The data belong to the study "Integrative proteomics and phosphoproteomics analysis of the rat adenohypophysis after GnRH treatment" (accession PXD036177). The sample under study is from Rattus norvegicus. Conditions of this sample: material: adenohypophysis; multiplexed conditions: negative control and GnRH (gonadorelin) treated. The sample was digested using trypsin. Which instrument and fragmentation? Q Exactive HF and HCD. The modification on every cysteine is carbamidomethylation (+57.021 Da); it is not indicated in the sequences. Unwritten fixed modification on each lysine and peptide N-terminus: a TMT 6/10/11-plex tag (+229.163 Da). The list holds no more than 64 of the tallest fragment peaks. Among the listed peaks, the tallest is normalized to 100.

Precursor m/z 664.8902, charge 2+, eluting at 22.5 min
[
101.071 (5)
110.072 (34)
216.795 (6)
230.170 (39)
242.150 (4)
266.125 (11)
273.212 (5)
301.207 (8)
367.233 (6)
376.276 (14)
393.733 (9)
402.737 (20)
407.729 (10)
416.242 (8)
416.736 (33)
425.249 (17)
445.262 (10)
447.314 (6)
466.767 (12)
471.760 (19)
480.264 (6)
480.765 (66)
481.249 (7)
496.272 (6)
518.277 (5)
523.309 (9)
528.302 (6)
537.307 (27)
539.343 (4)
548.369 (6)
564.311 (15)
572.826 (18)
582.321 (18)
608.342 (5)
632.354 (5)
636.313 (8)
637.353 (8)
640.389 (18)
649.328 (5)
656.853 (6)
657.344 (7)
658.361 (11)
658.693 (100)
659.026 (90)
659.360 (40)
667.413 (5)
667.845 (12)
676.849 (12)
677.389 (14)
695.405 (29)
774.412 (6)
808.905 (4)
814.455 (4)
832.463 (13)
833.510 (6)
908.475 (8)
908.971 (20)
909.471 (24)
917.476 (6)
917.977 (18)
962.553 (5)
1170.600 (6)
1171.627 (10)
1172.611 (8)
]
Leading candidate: HEWVTAK
Confidence: 85%
Alternative assignments: other 15%
Mods: only the fixed ones; Elemental formula: C56[13C]8H99N13[15N]2O15; Mass error: +0.3 ppm; Share of listed intensity explained: 12%; Backbone bonds with an ion: 4 of 6; Residues whose order the peaks leave open: W3-T5
Ions assigned: cleaved tag at 230.170, immonium H at 110.072, y1+ at 376.276, y2+ at 447.314, b2+ at 496.272, y5+ at 833.510, b1+ at 367.233, y6+ at 962.553